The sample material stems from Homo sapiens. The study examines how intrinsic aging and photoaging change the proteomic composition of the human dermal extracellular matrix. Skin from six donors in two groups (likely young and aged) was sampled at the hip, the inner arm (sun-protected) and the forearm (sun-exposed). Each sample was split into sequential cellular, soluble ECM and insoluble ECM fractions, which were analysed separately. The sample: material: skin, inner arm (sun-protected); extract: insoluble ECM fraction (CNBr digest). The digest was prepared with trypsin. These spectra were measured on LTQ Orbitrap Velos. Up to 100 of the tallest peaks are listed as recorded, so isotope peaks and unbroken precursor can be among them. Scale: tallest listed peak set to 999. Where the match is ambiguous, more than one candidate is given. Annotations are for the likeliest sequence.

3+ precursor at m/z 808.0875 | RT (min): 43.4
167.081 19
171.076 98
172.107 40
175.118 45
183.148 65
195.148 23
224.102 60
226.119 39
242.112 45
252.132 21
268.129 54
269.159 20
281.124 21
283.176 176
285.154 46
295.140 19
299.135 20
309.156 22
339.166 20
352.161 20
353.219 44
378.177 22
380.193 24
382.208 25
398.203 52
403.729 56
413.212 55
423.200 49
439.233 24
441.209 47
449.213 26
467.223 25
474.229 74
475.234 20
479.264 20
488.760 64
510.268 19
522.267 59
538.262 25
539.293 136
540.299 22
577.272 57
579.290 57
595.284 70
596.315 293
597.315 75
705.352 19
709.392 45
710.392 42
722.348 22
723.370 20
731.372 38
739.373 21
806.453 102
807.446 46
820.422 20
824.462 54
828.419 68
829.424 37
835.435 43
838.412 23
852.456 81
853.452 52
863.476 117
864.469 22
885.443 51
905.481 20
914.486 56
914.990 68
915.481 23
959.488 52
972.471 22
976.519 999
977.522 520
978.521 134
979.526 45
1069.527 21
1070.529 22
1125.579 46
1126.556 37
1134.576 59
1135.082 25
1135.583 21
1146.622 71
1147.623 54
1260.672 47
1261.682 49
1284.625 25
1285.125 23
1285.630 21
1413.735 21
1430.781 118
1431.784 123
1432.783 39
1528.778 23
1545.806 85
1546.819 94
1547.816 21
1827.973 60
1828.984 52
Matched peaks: 175.118 is y1 +R; 539.293 is y5; 596.315 is y6 +G; 709.392 is y7 +I; 806.453 is y8 +P; 403.729 is y8^2; 863.476 is y9 +G; 976.519 is y10 +P[+15.9949]; 488.760 is y10^2; 1146.622 is y12 +GL; 1260.672 is y13 +N; 1430.781 is y15 +GL; 1545.806 is y16 +D; 1827.973 is y19 +PGK; 914.486 is y19^2; 1134.576 is y25^2; 252.132 is b3 +GPP; 309.156 is b4 +G; 467.223 is b6 +SA; 595.284 is b8 +GA; 439.233 is b11^2 +PGK; 522.267 is y5-NH3; 579.290 is y6-NH3; 959.488 is y10-NH3; 1413.735 is y15-NH3; 1528.778 is y16-NH3; 905.481 is y19-H2O^2; 1125.579 is y25-H2O^2; 378.177 is b5-H2O; 449.213 is b6-H2O; 577.272 is b8-H2O; 171.076 is internal-P[+15.9949]G; 224.102 is internal-PGS-H2O; 226.119 is internal-GAP; 242.112 is internal-PGS; 268.129 is internal-P[+15.9949]GP; 283.176 is internal-PGK; 285.154 is internal-GLN; 339.166 is internal-PPGS; 398.203 is internal-PGKD; 441.209 is internal-PGSAGA; 540.299 is y5 isotope; 597.315 is y6 isotope; 710.392 is y7 isotope; 914.990 is y19^2 isotope; 977.522 is y10 isotope; 978.521 is y10 2nd isotope; 979.526 is y10 3rd isotope; 1135.082 is y25^2 isotope; 1135.583 is y25^2 2nd isotope; 1147.623 is y12 isotope; 1261.682 is y13 isotope; 1431.784 is y15 isotope; 1432.783 is y15 2nd isotope; 1546.819 is y16 isotope; 1547.816 is y16 2nd isotope; 1828.984 is y19 isotope
Rank 1: GPPGSAGAPGKDGLNGLP[+15.9949]GPIGPP[+15.9949]GPR (favoured, 70%)
Observed mass: 2421.241 Da